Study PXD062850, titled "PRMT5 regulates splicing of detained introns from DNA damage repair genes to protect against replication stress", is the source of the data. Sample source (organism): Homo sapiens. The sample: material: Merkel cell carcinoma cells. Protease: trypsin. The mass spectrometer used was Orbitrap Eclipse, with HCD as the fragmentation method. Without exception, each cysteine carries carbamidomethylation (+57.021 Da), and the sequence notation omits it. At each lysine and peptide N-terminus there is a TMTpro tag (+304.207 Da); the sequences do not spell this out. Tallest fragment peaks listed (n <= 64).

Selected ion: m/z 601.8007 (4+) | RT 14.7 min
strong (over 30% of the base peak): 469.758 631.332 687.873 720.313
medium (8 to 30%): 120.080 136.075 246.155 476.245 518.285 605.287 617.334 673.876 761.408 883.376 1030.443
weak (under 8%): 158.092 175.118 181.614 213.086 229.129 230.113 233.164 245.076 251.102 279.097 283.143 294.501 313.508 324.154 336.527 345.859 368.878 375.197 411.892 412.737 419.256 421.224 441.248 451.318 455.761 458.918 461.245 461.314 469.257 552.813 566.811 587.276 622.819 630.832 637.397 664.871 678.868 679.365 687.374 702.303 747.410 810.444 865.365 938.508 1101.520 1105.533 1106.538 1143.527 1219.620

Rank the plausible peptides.
RPEHGGPPELFYDETEAR
Assignment confidence: secure

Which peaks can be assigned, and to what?
120.08 [immonium F], 136.08 [immonium Y], 158.09 [y(1)-NH3], 175.12 [y(1)], 229.13 [y(2)-NH3], 230.11 [y(4)-NH3^2], 245.08 [internal-DE], 246.16 [y(2)], 251.10 [internal-YD-CO], 279.10 [internal-YD], 294.50 [b(5)^3], 313.51 [b(6)^3], 324.15 [internal-PPE], 345.86 [b(7)^3], 375.20 [y(3)], 412.74 [b(4)^2], 421.22 [b(9)^3], 441.25 [b(5)^2], 458.92 [b(10)^3], 461.25 [b(6)-NH3^2], 461.31 [b(1)], 469.76 [b(6)^2], 476.25 [y(4)], 518.29 [b(7)^2], 566.81 [b(8)^2], 587.28 [y(5)-H2O], 605.29 [y(5)], 622.82 [b(9)-NH3^2], 631.33 [b(9)^2], 678.87 [b(10)-H2O^2], 679.37 [b(10)-NH3^2], 687.87 [b(10)^2], 702.30 [y(6)-H2O], 720.31 [y(6)], 761.41 [b(11)^2], 865.37 [y(7)-H2O], 883.38 [y(7)], 938.51 [b(6)], 1030.44 [y(8)], 1106.54 [b(17)-H2O^2], 1143.53 [y(9)]

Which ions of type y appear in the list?
y1, y2, y3, y4, y5, y6, y7, y8 and y9.